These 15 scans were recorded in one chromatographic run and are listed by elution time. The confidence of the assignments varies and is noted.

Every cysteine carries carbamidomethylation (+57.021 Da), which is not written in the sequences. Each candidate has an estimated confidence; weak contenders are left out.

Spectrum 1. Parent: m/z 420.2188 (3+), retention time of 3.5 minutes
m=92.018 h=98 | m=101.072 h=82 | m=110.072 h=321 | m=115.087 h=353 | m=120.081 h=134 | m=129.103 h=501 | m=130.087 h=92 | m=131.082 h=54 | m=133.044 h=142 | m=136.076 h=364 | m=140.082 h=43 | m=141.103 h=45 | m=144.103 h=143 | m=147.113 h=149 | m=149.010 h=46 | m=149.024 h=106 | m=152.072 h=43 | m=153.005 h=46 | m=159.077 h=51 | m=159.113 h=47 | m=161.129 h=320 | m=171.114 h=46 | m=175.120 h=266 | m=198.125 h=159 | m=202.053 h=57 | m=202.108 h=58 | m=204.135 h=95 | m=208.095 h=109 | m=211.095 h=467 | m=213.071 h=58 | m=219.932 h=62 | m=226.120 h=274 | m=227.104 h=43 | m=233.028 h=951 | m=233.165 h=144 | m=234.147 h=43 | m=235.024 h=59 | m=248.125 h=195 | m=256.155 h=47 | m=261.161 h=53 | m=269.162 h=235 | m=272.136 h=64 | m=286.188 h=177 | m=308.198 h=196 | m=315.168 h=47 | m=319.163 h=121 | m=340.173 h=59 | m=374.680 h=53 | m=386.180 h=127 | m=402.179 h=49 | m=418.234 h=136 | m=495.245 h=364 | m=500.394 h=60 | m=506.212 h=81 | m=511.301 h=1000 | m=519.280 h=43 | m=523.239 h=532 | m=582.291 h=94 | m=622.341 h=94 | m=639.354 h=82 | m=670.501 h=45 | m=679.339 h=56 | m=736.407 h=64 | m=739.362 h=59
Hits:
1. DRNHPQPQPR(me) - 55%
2. something unlisted - 45%
Ion assignments: 101.07: immonium Q, 110.07: immonium H, 256.16: y4^2, 269.16: y2-NH3, 272.14: b2, 286.19: y2, 374.68: b6^2, 386.18: b3, 495.25: a4, 506.21: b4-NH3, 511.30: y4, 523.24: b4, 639.35: y5, 736.41: y6

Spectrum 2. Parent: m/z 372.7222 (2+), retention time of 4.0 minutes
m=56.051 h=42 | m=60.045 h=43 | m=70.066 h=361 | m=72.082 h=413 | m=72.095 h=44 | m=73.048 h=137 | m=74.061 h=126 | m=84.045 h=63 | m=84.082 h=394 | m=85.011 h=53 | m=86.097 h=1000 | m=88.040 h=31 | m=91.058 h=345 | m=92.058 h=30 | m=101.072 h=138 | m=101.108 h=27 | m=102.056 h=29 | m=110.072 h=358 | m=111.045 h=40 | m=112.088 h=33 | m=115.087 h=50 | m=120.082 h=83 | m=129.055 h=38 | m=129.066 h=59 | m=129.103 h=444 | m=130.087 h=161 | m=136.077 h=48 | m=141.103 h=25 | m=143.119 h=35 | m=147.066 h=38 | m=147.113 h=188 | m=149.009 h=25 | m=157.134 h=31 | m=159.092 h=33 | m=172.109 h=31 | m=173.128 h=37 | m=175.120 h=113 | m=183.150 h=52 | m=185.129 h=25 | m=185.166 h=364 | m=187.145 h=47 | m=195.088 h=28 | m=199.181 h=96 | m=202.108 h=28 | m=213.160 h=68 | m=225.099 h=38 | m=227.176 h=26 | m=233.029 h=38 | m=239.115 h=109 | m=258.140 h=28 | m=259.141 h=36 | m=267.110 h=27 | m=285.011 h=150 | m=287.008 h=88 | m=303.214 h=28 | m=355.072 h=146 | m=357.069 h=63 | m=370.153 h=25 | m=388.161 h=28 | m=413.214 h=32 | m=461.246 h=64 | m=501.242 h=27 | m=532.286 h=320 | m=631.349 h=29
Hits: no reliable match

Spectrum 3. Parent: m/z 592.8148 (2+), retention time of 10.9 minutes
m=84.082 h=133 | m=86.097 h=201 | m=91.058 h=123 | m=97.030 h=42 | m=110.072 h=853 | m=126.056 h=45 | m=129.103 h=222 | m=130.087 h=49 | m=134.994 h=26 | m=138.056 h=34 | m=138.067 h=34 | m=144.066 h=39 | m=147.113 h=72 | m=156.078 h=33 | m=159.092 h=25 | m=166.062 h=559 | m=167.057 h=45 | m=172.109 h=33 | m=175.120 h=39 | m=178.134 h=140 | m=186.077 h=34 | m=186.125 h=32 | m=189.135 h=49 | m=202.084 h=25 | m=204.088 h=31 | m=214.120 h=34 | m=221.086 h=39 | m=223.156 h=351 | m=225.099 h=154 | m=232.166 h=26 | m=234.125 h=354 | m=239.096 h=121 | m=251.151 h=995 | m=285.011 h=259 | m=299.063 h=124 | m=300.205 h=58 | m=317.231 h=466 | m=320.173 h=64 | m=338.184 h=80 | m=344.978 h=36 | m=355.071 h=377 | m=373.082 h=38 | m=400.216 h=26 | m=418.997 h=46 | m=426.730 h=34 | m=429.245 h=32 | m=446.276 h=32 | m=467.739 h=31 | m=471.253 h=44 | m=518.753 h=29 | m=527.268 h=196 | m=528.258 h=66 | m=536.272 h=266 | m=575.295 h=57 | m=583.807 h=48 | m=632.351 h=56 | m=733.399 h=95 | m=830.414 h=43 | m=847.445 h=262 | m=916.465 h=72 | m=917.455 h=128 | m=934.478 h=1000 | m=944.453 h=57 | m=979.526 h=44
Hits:
1. LHSNTWEKR(me) - 85%
2. something unlisted - 15%
Ion assignments: 84.08: immonium K-NH3, 86.10: immonium L/I, 110.07: immonium H, 159.09: immonium W, 172.11: y1-NH3, 189.14: y1, 202.08: SN internal, 223.16: a2, 225.10: HS internal, 251.15: b2, 300.21: y2-NH3, 317.23: y2, 320.17: b3-H2O, 338.18: b3, 429.25: y3-NH3, 446.28: y3, 467.74: y7^2, 527.27: y8-H2O^2, 536.27: y8^2, 583.81: prec-H2O^2, 632.35: y4, 733.40: y5, 830.41: y6-NH3, 847.45: y6, 916.47: y7-H2O, 917.46: y7-NH3, 934.48: y7

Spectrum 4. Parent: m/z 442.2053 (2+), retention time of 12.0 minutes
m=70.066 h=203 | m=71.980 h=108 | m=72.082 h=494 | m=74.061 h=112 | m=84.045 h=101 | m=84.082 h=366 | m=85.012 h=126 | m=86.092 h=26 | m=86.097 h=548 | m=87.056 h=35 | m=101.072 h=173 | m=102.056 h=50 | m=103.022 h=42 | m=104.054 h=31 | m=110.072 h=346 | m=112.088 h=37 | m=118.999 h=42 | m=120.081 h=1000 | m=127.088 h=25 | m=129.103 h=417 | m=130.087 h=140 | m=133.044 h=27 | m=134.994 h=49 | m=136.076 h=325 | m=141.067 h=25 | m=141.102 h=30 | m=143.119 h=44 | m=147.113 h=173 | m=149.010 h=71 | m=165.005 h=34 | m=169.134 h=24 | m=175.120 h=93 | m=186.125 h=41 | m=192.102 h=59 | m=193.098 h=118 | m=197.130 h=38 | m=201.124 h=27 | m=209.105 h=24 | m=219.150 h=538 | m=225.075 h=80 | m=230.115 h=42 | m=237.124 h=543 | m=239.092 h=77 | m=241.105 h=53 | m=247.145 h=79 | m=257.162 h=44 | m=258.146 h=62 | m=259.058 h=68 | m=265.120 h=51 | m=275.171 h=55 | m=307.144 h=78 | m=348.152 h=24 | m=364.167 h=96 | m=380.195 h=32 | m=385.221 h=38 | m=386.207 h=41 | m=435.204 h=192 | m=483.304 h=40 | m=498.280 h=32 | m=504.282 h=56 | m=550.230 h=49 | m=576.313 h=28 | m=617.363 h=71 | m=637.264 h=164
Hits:
1. FVSN(deam)AGCK - 95%
Ion assignments: 72.08: immonium V, 84.08: immonium K-NH3, 120.08: immonium F, 129.10: y1-H2O, 130.09: y1-NH3, 133.04: immonium C(cam), 147.11: y1, 219.15: a2, 247.15: b2, 307.14: y2, 364.17: y3, 435.20: y4, 550.23: y5, 637.26: y6

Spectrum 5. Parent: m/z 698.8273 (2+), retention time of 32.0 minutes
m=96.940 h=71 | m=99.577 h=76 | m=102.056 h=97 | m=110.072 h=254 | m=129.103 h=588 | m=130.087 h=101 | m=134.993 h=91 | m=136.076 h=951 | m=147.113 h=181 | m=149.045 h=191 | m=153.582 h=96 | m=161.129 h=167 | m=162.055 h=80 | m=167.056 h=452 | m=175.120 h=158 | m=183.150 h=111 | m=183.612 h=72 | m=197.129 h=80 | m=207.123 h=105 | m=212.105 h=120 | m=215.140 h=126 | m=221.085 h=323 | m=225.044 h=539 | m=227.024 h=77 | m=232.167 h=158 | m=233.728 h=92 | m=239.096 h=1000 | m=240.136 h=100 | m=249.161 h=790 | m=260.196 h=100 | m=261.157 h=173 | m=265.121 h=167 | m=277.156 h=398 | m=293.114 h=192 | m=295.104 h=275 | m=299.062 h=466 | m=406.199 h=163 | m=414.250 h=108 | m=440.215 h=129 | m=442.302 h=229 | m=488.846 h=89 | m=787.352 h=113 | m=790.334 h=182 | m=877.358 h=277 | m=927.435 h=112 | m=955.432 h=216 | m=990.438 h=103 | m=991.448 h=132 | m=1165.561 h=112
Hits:
1. IYELSGDNNENK with an M+1 precursor - 99%
Ion assignments: 102.06: immonium E, 129.10: y1-H2O, 130.09: y1-NH3, 136.08: immonium Y, 147.11: y1, 249.16: a2, 261.16: y2, 277.16: b2, 406.20: b3, 790.33: y7, 877.36: y8

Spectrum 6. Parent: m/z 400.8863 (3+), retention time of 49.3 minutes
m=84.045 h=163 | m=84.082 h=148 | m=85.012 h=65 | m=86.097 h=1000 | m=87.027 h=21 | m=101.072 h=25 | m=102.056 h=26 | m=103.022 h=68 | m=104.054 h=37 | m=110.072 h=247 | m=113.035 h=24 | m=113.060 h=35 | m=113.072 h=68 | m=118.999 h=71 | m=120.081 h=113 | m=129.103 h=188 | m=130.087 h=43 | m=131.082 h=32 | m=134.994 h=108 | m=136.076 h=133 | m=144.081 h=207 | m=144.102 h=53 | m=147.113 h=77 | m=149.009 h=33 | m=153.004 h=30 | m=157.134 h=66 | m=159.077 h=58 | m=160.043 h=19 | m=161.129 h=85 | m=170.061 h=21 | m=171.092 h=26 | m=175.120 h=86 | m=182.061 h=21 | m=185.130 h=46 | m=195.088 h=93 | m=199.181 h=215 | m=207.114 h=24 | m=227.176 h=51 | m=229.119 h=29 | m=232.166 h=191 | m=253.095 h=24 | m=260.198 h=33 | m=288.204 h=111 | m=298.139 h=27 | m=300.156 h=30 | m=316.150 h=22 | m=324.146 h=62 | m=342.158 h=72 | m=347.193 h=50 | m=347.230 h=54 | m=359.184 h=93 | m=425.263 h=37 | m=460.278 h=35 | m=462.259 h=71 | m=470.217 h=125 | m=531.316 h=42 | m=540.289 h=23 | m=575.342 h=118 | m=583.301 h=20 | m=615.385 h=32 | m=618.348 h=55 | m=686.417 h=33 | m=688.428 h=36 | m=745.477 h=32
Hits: not identified

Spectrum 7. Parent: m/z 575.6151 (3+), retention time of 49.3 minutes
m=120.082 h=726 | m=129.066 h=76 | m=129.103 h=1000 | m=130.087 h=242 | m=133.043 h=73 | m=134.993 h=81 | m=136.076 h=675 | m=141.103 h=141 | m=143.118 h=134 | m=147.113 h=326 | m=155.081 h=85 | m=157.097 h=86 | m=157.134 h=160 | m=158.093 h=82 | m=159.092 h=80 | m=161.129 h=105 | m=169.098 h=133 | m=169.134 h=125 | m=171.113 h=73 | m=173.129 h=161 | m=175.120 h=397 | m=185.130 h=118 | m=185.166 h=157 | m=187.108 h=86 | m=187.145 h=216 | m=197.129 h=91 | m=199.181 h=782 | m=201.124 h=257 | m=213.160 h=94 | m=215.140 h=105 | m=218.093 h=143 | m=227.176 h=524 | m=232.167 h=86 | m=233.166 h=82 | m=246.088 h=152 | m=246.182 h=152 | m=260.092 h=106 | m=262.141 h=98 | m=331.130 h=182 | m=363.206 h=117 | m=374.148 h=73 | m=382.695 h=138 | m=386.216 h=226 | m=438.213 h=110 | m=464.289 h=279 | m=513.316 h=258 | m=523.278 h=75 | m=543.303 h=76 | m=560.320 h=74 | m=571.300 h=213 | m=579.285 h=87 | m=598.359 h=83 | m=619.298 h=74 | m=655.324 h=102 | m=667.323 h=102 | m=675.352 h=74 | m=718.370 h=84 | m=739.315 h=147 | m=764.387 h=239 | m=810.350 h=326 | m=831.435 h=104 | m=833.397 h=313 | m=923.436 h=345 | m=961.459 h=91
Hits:
1. RDWLFDQPGSHGPGR - 99%
Ion assignments: 120.08: immonium F, 158.09: y1-NH3, 159.09: immonium W, 175.12: y1, 262.14: y5^2, 382.70: y8^2, 386.22: y4, 438.21: y9-NH3^2, 523.28: y5, 543.30: a4, 571.30: b4, 667.32: y7, 718.37: b5, 764.39: y8, 833.40: b6, 961.46: b7

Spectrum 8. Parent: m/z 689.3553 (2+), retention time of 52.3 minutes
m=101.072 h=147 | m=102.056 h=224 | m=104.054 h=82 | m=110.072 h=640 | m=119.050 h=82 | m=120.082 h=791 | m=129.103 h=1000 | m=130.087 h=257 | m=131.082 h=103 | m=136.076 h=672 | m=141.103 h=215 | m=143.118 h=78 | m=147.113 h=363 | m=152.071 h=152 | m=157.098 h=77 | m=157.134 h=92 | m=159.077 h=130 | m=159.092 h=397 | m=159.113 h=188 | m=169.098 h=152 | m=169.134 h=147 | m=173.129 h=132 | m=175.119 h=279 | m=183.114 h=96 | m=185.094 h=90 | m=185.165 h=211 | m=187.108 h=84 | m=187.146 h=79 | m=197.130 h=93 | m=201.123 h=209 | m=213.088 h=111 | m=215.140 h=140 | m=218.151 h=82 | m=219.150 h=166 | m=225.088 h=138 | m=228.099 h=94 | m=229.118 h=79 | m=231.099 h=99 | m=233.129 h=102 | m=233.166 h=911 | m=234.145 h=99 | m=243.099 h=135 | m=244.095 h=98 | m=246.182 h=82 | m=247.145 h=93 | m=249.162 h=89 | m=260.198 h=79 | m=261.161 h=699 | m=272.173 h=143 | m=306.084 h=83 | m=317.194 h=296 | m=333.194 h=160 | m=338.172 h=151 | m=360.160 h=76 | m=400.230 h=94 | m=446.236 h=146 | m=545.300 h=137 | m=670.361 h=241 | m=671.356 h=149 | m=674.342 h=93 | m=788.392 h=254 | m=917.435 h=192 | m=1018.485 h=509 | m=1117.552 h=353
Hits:
1. IFVTENEVE(me)QR - 70%
2. IFVTENEVEQR(me) - 10%
3. something unlisted - 20%
The peaks do not settle the modification site.
Ion assignments for the first candidate: 101.07: immonium Q, 102.06: immonium E, 120.08: immonium F, 175.12: y1, 233.17: a2, 261.16: b2, 446.24: y3, 674.34: y5, 788.39: y6, 917.44: y7, 1018.49: y8, 1117.55: y9

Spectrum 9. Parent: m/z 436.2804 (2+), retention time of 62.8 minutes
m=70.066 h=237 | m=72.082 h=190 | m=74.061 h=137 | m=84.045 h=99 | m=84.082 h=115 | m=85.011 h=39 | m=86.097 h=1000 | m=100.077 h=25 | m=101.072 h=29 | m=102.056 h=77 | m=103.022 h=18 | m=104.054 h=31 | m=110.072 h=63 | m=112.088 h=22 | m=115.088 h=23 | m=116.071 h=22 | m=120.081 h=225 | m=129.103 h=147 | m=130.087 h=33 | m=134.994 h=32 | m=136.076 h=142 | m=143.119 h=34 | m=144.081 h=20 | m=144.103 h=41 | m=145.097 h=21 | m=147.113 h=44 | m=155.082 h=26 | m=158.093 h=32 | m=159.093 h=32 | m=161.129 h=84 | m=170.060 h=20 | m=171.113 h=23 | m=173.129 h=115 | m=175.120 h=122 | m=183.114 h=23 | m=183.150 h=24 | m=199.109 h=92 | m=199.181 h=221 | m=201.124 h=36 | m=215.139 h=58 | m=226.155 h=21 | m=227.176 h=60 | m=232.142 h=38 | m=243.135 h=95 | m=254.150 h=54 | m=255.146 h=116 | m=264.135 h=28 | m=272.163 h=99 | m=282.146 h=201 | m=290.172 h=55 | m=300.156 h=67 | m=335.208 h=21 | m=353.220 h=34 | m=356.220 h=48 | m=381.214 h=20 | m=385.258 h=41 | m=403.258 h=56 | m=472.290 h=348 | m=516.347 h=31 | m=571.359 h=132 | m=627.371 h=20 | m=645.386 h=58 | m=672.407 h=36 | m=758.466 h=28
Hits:
1. LLEILE(me)K - 70%
2. something unlisted - 30%
Ion assignments: 84.05: immonium E-H2O, 84.08: immonium K-NH3, 86.10: immonium L/I, 102.06: immonium E, 129.10: y1-H2O, 130.09: y1-NH3, 147.11: y1, 199.18: a2, 227.18: b2, 272.16: y2-H2O, 290.17: y2, 356.22: b3, 403.26: y3, 516.35: y4, 627.37: y5-H2O, 645.39: y5, 758.47: y6

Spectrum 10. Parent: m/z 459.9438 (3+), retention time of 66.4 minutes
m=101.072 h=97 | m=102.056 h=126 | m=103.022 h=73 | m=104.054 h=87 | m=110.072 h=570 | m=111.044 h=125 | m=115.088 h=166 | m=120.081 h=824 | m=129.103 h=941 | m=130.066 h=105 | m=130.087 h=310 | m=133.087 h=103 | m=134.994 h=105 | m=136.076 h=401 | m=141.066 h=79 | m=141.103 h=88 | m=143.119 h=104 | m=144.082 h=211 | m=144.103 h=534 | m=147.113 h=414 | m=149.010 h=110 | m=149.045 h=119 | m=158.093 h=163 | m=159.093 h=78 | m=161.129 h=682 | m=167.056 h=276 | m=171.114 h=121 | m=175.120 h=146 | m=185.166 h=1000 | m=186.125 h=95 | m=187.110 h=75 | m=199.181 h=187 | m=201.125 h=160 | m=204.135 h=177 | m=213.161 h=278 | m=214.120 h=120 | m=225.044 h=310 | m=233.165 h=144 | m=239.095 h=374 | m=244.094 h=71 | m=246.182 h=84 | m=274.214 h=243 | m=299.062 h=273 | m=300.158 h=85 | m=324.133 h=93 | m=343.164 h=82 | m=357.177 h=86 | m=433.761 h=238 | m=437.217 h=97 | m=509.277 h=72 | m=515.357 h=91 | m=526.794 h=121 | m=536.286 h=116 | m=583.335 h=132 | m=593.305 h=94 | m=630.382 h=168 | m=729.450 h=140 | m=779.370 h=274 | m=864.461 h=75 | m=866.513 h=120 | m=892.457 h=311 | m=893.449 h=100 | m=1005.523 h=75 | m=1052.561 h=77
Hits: none found

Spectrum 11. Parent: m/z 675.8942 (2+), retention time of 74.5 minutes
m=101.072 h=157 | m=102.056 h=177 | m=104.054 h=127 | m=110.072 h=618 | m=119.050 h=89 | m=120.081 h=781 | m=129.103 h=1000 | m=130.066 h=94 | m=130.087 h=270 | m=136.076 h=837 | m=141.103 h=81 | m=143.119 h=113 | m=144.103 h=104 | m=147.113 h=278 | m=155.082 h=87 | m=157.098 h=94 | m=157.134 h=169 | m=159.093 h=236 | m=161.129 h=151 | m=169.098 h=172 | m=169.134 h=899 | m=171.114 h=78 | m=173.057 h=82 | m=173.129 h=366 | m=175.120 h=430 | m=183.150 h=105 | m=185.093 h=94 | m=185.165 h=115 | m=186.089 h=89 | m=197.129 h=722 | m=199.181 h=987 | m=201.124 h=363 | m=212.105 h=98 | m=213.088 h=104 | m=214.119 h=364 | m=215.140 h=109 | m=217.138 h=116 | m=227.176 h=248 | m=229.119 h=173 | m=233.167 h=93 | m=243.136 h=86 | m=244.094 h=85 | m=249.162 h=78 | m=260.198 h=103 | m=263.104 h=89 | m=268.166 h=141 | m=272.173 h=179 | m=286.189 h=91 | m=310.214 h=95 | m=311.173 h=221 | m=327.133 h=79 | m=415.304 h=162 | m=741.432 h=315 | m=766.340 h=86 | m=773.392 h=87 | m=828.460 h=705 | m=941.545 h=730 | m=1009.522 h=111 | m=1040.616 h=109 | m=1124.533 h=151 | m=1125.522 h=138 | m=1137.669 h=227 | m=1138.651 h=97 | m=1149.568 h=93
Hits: no confident match

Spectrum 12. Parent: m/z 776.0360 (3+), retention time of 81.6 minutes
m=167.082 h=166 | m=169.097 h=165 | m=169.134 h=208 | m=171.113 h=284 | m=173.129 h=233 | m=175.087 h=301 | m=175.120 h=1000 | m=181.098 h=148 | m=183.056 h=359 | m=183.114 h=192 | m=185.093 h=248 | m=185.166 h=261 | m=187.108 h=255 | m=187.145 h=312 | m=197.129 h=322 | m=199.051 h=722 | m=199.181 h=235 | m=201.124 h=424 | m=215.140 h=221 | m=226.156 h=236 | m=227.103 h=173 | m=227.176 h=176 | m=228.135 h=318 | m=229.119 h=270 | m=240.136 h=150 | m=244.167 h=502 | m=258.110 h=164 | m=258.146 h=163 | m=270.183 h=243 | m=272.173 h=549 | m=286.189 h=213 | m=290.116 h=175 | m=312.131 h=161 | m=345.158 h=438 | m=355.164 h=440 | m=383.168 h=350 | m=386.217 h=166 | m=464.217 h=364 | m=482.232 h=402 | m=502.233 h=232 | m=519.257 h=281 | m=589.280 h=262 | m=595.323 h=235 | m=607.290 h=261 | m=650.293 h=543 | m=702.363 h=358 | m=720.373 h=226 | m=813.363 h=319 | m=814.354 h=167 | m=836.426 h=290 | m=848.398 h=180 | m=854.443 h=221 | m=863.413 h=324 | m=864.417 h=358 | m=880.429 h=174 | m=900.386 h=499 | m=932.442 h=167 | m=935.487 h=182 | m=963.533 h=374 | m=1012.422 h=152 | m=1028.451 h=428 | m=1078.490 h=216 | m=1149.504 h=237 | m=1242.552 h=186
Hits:
1. SSHAVITGTVEDVQSYWSSDR with an M+2 precursor - 99%
Ion assignments: 175.12: y1, 240.14: GTV-H2O internal, 258.15: GTV internal, 312.13: b3, 383.17: b4, 464.22: y4, 482.23: b5, 595.32: b6, 650.29: y5, 813.36: y6, 836.43: b9-H2O, 854.44: b9, 900.39: y7, 935.49: b10-H2O, 1028.45: y8, 1242.55: y10

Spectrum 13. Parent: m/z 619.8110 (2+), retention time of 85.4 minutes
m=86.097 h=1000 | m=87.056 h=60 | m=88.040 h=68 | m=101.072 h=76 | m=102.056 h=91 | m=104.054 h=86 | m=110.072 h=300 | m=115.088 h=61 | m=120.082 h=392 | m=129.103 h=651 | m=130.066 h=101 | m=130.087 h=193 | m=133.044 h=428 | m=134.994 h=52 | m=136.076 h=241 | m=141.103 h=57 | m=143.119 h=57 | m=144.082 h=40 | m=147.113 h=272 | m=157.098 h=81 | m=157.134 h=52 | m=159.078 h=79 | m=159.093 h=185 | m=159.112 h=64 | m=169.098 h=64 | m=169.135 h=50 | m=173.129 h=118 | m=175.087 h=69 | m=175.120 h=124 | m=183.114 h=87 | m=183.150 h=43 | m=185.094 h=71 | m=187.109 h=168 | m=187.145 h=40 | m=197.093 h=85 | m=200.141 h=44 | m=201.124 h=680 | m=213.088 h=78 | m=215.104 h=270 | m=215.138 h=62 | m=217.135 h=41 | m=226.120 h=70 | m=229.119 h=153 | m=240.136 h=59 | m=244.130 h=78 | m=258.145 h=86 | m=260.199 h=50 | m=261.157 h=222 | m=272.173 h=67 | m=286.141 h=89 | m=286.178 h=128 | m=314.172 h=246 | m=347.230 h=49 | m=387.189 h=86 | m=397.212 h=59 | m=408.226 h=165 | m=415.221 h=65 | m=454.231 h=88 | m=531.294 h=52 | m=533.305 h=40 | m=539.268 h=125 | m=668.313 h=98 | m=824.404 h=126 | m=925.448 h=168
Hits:
1. (fo)-SVVTGVEMFNK - 80%
2. S(fo)VVTGVEMFNK - 5%
The peaks do not settle the modification site.
Ion assignments for the first candidate: 87.06: immonium N, 88.04: a1, 102.06: immonium E, 104.05: immonium M, 120.08: immonium F, 129.10: y1-H2O, 130.09: y1-NH3, 147.11: y1, 187.11: a2, 197.09: b2-H2O, 215.10: b2, 240.14: VTG-H2O internal, 244.13: y2-NH3, 258.15: VTG internal, 261.16: y2, 286.14: GVE internal, 286.18: a3, 314.17: b3, 387.19: TGVE internal, 397.21: b4-H2O, 408.23: y3, 415.22: b4, 454.23: b5-H2O, 539.27: y4, 668.31: y5, 824.40: y7, 925.45: y8

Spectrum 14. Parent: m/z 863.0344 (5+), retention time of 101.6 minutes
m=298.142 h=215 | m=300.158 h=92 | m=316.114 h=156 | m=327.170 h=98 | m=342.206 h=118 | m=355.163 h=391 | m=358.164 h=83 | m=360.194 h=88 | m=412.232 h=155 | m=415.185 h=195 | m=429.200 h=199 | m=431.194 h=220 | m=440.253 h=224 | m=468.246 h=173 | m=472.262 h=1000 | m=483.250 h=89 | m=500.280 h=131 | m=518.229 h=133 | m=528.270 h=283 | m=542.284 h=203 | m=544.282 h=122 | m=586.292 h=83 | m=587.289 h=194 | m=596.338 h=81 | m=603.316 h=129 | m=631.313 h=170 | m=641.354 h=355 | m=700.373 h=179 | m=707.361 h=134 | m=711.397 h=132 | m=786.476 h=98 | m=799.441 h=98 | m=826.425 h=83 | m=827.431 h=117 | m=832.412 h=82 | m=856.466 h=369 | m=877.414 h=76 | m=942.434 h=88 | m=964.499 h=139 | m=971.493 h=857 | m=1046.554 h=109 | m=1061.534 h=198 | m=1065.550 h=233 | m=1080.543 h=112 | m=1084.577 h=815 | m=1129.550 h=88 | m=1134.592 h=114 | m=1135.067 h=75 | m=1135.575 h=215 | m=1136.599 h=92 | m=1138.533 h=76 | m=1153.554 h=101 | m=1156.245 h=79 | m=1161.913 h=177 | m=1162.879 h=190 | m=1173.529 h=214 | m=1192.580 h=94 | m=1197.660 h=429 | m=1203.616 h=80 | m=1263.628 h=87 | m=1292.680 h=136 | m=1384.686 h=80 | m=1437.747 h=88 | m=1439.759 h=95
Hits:
1. GPEAIYPVPFGEITAGAQKDFPVDFSHFNITGSITGHHQK with an M+1 precursor - 85%
2. something unlisted - 15%
Ion assignments: 298.14: PEA internal, 300.16: GEI internal, 327.17: a4, 355.16: b4, 360.19: YPV internal, 412.23: y3, 431.19: PFGE internal, 440.25: a5, 468.25: b5, 544.28: PFGEI internal, 603.32: a6, 631.31: b6, 707.36: y6, 799.44: a8, 827.43: b8, 832.41: y15^2, 964.50: y9, 1061.53: y19^2, 1065.55: y10, 1080.54: y30^3, 1129.55: y31^3, 1135.07: y20^2, 1135.58: y20^2 13C, 1161.91: y32^3, 1192.58: y21^2, 1292.68: y12, 1384.69: y25^2, 1439.76: y13

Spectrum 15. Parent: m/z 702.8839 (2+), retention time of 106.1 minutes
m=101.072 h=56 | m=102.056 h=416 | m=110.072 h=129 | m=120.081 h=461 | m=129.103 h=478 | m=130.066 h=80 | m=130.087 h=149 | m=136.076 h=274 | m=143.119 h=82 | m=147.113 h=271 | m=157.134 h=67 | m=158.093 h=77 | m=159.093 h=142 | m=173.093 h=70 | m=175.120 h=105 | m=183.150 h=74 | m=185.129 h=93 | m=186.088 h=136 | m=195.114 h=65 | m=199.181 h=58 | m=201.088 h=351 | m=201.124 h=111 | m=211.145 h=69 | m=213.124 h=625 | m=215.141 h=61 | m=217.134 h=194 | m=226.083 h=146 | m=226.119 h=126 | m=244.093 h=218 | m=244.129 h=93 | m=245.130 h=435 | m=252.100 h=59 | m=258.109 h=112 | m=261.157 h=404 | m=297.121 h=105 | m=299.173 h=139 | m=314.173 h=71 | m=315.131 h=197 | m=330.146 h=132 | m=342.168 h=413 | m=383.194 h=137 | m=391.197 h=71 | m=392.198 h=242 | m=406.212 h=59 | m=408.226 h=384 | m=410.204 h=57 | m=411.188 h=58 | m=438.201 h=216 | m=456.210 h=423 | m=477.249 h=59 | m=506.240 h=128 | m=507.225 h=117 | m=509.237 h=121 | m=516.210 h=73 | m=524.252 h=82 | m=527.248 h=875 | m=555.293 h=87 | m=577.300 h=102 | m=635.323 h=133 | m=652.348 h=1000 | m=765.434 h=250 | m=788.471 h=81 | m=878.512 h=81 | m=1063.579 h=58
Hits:
1. (fo)-IAENALLPFFNK - 90%
Ion assignments: 102.06: immonium E, 120.08: immonium F, 129.10: y1-H2O, 130.09: y1-NH3, 147.11: y1, 158.09: NA-CO internal, 173.09: AE-CO internal, 183.15: LP-CO internal, 185.13: a2, 186.09: NA internal, 195.11: b2-H2O, 201.09: AE internal, 211.15: LP internal, 213.12: b2, 217.13: PF-CO internal, 226.08: EN-H2O internal, 244.09: EN internal, 244.13: y2-NH3, 245.13: PF internal, 261.16: y2, 297.12: AEN-H2O internal, 299.17: NAL internal, 314.17: a3, 315.13: AEN internal, 342.17: b3, 391.20: y3-NH3, 392.20: PFF internal, 408.23: y3, 438.20: b4-H2O, 456.21: b4, 506.24: PFFN internal, 509.24: b5-H2O, 527.25: b5, 555.29: y4, 635.32: y5-NH3, 652.35: y5, 765.43: y6, 878.51: y7

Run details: The study's record names Candidatus Kuenenia stuttgartensis and Candidatus Brocadia sapporoensis. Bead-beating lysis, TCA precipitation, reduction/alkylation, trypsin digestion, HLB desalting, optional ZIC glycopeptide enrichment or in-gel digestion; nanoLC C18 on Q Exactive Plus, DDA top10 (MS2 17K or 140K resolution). The sample: material: enrichment culture biomass. Enzyme used for proteolysis: trypsin. Fragmentation by HCD.